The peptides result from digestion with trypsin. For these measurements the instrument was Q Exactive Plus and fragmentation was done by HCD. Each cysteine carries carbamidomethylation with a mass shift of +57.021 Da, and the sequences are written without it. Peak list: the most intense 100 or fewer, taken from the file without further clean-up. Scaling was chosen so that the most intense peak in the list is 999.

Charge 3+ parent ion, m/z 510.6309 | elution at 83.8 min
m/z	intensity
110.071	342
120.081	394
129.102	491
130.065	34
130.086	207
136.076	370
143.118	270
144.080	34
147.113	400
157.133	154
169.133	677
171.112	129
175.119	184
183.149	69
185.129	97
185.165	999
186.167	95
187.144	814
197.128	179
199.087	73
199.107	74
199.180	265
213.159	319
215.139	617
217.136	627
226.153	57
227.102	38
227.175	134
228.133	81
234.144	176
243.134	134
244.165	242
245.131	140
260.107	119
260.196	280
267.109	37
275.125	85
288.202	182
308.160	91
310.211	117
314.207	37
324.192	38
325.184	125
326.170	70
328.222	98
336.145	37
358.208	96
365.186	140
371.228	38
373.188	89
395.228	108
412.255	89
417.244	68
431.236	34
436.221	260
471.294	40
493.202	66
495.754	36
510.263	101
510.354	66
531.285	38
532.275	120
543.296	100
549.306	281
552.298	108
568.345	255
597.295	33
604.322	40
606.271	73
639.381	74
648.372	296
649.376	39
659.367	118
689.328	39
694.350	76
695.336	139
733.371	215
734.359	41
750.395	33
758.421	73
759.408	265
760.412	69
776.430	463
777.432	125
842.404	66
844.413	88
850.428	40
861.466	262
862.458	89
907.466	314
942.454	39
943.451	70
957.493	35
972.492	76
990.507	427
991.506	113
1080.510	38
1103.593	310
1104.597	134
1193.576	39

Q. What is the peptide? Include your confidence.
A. VITLIEKENTELK
Certainty: confident

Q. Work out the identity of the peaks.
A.
m/z 129.10: y1-H2O
m/z 130.09: y1-NH3
m/z 147.11: y1
m/z 185.17: a2
m/z 186.17: a2 isotope
m/z 213.16: b2
m/z 260.20: y2
m/z 310.21: int ITL-H2O
m/z 314.21: b3
m/z 328.22: int ITL
m/z 371.23: y3-H2O
m/z 431.24: y7++
m/z 495.75: y8++
m/z 543.30: y9-H2O++
m/z 552.30: y9++
m/z 659.37: y11++
m/z 733.37: y6
m/z 861.47: y7
m/z 972.49: y8-H2O
m/z 990.51: y8
m/z 991.51: y8 isotope
m/z 1103.59: y9
m/z 1104.60: y9 isotope